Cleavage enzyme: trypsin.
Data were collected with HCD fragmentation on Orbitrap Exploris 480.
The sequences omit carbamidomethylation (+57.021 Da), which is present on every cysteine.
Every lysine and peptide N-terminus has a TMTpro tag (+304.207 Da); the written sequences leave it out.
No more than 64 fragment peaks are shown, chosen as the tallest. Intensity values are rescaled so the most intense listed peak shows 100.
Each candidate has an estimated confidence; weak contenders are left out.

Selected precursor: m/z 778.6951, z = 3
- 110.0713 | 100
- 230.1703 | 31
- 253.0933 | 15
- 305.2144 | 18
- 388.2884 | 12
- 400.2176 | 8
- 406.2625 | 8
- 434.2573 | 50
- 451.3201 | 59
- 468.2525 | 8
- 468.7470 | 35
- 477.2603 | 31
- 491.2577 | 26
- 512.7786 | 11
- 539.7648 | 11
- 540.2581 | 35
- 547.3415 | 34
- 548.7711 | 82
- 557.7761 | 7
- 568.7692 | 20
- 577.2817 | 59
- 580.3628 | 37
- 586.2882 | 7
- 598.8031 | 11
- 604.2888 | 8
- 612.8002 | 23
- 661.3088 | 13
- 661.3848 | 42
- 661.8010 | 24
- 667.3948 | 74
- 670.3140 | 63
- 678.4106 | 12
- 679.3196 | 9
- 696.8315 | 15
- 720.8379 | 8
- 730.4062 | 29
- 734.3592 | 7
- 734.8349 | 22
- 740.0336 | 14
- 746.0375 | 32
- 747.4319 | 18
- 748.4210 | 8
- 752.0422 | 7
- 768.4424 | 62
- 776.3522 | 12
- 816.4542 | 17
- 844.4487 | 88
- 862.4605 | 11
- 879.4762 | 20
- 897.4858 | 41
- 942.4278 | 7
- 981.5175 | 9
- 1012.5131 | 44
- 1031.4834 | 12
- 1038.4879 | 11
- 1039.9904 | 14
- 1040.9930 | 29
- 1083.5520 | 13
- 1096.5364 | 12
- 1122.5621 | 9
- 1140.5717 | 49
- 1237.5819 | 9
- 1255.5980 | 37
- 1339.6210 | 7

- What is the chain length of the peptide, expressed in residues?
  Residues: 15.

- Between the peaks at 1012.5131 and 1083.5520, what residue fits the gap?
  The residue matching the gap of 71.0389 is alanine (A), residue mass 71.0371.

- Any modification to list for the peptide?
  Yes, this peptide carries phosphorylation on S4.

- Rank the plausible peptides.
  * ELNS[Phospho]NHDGADETSEK (prob. 0.99)

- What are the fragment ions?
  110.0713 -> immonium H, 844.4487 -> b5-H3PO4, 548.7711 -> b7-H3PO4++, 667.3948 -> y3, 670.3140 -> b10-H3PO4++, 768.4424 -> y4, 577.2817 -> b8-H3PO4++, 451.3201 -> y1, 434.2573 -> b1, 1140.5717 -> y8, 1012.5131 -> y6, 661.3848 -> b3, 897.4858 -> y5, 1255.5980 -> y9, 580.3628 -> y2, 547.3415 -> b2, 746.0375 -> precursor-H3PO4+++, 730.4062 -> b4-H3PO4, 491.2577 -> b6-H3PO4++, 612.8002 -> b9-H3PO4++, 734.8349 -> b11-H3PO4++, 879.4762 -> y5-H2O, 305.2144 -> intact tag, 253.0933 -> internal HD, 696.8315 -> y10++, 1083.5520 -> y7, 1096.5364 -> b7-H3PO4, 1237.5819 -> y9-H2O, 1122.5621 -> y8-H2O, 406.2625 -> a1, 1339.6210 -> b10-H3PO4, 942.4278 -> b5

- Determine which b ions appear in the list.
  b1, b2, b3 and b5.